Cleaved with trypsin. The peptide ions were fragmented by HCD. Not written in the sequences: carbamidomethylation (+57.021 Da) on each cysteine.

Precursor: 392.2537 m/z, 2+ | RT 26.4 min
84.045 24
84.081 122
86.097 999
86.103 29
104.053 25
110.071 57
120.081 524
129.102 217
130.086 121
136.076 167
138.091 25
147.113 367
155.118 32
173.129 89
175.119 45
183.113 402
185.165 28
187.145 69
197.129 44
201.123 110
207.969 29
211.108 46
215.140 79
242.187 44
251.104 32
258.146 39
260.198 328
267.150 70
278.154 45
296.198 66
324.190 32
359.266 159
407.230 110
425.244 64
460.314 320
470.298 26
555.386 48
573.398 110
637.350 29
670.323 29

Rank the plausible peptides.
(-17.03)-QVLLSIK, probability 0.90

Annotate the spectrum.
84.045 = a1 | 84.081 = immonium K-NH3 | 86.097 = immonium L/I | 129.102 = y1-H2O | 130.086 = y1-NH3 | 147.113 = y1 | 173.129 = int LS-CO | 183.113 = a2 | 201.123 = int LS | 211.108 = b2 | 242.187 = y2-H2O | 260.198 = y2 | 296.198 = a3 | 324.190 = b3 | 460.314 = y4 | 555.386 = y5-H2O | 573.398 = y5

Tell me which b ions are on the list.
b2 and b3.

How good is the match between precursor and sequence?
Taking 392.2524 as the calculated m/z, the error equals +3.4 ppm.